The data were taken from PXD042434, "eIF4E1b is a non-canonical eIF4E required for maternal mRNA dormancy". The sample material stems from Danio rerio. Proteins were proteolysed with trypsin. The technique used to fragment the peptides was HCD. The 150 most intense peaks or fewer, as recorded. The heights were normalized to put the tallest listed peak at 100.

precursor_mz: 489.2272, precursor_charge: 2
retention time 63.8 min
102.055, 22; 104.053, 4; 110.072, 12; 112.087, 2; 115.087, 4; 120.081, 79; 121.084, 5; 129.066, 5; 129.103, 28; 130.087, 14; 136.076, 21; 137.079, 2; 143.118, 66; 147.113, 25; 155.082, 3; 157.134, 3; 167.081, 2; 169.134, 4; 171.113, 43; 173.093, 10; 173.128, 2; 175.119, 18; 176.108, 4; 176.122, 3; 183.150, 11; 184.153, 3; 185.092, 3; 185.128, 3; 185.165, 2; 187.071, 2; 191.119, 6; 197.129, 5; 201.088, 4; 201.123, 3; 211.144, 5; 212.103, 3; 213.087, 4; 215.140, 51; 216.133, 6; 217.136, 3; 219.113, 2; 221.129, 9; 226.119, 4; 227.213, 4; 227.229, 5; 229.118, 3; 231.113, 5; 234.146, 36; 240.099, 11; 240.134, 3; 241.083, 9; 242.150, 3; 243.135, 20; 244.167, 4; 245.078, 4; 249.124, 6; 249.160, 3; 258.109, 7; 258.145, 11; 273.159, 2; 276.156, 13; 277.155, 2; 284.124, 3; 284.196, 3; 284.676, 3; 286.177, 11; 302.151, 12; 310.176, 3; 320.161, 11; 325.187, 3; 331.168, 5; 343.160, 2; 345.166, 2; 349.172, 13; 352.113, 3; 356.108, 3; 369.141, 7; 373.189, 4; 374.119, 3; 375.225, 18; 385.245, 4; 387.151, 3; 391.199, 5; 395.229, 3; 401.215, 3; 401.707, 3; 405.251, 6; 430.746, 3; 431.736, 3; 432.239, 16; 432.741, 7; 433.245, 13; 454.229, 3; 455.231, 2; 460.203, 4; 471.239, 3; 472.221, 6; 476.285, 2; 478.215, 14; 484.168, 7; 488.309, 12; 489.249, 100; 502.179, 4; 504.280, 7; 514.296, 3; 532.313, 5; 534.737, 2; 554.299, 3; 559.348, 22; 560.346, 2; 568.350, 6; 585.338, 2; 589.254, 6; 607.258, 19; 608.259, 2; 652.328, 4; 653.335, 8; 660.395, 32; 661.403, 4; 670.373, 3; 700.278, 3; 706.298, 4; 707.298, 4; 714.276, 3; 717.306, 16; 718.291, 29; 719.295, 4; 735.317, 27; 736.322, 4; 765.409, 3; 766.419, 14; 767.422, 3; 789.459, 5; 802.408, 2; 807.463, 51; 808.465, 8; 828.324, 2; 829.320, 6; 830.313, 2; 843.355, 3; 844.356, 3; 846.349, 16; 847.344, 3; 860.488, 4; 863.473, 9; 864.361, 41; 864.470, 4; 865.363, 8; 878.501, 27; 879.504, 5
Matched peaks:
102.055 E immonium
129.103 y1-H2O
130.087 y1-NH3
147.113 y1
215.140 a2
216.133 y2-H2O
234.146 y2
243.135 b2
349.172 y3
356.108 internal EED-H2O
369.141 internal EQE-H2O
374.119 internal EED
387.151 internal EQE
460.203 y4-H2O
478.215 y4
502.179 internal QEED
607.258 y5
608.259 y5 isotope
717.306 y6-H2O
718.291 y6-NH3
719.295 y6-NH3 isotope
735.317 y6
736.322 y6 isotope
846.349 y7-H2O
864.361 y7
865.363 y7 isotope
What it could be:
1. IEQEEDSK (confidence 99%)
PTMs: none
Calculated monoisotopic mass: 976.4349 Da
Intensity explained: 29%
Source protein: Eukaryotic translation initiation factor 4E-binding protein 3 (eif4ebp3, Q5U3D2)
Cleavage: one end was not made by the enzyme
Residues the ladder does not order: none